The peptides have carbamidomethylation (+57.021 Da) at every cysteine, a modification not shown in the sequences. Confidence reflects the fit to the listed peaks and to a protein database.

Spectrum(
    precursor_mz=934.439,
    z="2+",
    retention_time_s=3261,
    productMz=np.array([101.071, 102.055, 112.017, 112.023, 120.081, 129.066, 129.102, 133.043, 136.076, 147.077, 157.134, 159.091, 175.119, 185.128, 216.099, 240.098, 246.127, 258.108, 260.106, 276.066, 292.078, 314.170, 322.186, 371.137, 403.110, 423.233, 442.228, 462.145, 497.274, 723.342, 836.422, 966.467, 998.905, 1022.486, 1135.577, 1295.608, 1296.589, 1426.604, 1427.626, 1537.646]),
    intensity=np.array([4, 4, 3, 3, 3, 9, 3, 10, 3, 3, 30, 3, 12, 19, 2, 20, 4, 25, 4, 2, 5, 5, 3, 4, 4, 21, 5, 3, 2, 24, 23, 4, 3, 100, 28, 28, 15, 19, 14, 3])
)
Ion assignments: imm Q 101.071, imm E 102.055, imm F 120.081, imm C(cam) 133.043, a2 157.134, y1 175.119, b2 185.128, int. EQ-H2O 240.098, int. EQ 258.108, int. QM 260.106, int. MC 292.078, b3 314.170, y2 322.186, y3 423.233, b4 442.228, y6 723.342, y7 836.422, y9 1022.486, y10 1135.577, y11 1295.608, b13-H2O 1427.626
First choice: AIEQMCIGEIGQDTFR
Conf.: secure, 99%
Chemical formula: C78H126N22O27S2
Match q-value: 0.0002
Protein match: Heptaprenyl diphosphate synthase component II (TPE_1244, S6A8F5)
Position in protein: 154-169

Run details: Sample details: organism: Treponema pedis; material: cell pellet. Enzymatic digestion was performed using trypsin. Instrument of acquisition: Q Exactive.